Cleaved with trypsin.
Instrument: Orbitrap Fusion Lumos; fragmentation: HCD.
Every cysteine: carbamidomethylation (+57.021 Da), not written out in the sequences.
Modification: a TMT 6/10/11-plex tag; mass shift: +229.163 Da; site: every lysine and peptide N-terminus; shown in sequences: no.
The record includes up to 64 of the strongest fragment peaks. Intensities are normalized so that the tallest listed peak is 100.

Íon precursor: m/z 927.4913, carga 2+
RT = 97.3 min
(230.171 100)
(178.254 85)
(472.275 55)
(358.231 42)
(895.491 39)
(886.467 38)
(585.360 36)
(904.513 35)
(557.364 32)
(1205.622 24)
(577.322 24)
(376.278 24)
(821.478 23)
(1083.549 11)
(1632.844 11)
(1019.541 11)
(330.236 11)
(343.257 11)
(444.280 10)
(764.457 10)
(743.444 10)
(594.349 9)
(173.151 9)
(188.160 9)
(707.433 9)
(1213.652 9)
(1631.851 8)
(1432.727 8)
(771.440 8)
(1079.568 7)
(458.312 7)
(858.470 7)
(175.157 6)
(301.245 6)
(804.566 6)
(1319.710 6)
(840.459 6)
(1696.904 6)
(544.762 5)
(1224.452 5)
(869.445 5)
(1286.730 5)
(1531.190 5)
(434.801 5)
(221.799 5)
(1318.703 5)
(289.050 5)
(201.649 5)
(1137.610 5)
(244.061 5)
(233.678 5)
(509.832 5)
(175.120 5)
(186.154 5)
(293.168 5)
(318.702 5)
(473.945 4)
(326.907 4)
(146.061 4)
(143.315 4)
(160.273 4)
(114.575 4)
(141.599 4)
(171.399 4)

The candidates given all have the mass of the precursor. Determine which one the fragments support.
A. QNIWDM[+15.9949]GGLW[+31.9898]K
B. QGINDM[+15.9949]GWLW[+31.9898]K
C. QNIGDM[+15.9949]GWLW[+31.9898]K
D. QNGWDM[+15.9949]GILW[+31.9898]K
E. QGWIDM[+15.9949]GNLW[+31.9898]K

A - QNIWDM[+15.9949]GGLW[+31.9898]K. Tally of matched b and y ions: 11 for A, 4 for B, 6 for C, 5 for D and 5 for E.

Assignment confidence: very likely, 90%
Peak identities:
- intact tag, 230.171
- b2, 472.275
- b1, 358.231
- precursor-CH4SO 2+, 895.491
- b5, 886.467
- b3, 585.360
- y6-CH4SO, 904.513
- a3, 557.364
- y8-CH4SO, 1205.622
- y2-NH3, 577.322
- y1, 376.278
- y5, 821.478
- y7, 1083.549
- y7-CH4SO, 1019.541
- a1, 330.236
- a2, 444.280
- y4, 764.457
- a4, 743.444
- y2, 594.349
- y3, 707.433
- b4, 771.440
- a5, 858.470
- y9-CH4SO isotope, 1319.710
- b5-NH3, 869.445
- y9-CH4SO, 1318.703